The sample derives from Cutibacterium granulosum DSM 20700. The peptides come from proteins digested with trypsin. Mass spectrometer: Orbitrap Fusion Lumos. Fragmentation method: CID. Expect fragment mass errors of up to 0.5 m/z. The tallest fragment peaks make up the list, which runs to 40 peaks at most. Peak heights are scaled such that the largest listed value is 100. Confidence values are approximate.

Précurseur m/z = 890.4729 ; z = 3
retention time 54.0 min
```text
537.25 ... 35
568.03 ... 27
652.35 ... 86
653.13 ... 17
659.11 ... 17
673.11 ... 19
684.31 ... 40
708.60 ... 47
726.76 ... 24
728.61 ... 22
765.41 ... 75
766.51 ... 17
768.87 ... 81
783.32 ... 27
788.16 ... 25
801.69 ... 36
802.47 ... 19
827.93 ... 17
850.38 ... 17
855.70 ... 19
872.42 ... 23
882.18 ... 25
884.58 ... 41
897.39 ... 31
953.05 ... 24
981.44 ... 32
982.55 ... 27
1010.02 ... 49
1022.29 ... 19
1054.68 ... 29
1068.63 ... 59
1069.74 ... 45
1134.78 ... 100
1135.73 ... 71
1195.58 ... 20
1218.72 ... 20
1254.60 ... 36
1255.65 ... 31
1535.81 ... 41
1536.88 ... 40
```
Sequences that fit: {"KIVSSIAHGAAVPLAWSSEIN[Deamidated]TAMSK": "fairly confident, 85%"}
Formula: C118H193N31O37S
Calculated mass: 2668.3894 Da
Matched intensity: 71%
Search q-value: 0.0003
From protein: Probable sugar-binding periplasmic protein (H641_05700, U1EXT0)
Residues the ladder does not order: K1-V12, P13-L14, S18-E19, T22-M24, S25-K26
Fragment ions:
y5	537.25
b12++	568.03
y6	652.35
b14++	673.11
b15++	708.60
y7	765.41
y7 isotope	766.51
y14++	768.87
b16++	801.69
precursor-H2O+++	884.58
b19++	953.05
y9	981.44
b20++	1010.02
y10	1068.63
y10 isotope	1069.74
b12	1134.78
b12 isotope	1135.73
b24++	1218.72
y11	1254.60
y11 isotope	1255.65
y14	1535.81
y14 isotope	1536.88